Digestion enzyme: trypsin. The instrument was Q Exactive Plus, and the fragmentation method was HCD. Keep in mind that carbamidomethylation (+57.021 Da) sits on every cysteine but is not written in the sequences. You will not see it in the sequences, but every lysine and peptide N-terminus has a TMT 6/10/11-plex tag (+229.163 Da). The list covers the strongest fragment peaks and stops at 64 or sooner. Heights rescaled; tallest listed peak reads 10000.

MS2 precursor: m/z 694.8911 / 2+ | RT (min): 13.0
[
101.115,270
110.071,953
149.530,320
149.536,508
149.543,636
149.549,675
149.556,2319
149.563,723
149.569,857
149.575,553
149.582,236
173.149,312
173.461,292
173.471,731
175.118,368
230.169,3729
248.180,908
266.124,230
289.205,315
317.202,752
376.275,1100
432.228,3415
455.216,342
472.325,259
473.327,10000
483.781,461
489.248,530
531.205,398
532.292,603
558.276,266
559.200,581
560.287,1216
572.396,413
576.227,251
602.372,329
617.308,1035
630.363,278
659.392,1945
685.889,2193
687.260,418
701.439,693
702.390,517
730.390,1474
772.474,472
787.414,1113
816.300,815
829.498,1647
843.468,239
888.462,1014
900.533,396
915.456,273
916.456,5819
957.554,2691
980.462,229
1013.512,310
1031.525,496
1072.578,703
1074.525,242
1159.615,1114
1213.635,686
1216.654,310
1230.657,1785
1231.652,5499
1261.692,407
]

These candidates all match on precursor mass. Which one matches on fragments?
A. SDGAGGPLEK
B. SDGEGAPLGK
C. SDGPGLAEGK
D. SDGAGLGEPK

Option: D; peptide: SDGAGLGEPK. Matched b and y ion counts: 12 for A, 8 for B, 8 for C and 18 for D.

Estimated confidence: 99%
Assigned peaks: 376.275 -> y1; 473.327 -> y2; 602.372 -> y3; 659.392 -> y4; 772.474 -> y5; 829.498 -> y6; 900.533 -> y7; 957.554 -> y8; 1072.578 -> y9; 317.202 -> b1; 432.228 -> b2; 489.248 -> b3; 560.287 -> b4; 617.308 -> b5; 730.390 -> b6; 787.414 -> b7; 916.456 -> b8; 1013.512 -> b9; 289.205 -> a1; 532.292 -> a4; 888.462 -> a8; 685.889 -> parent-H2O²⁺; 230.169 -> cleaved tag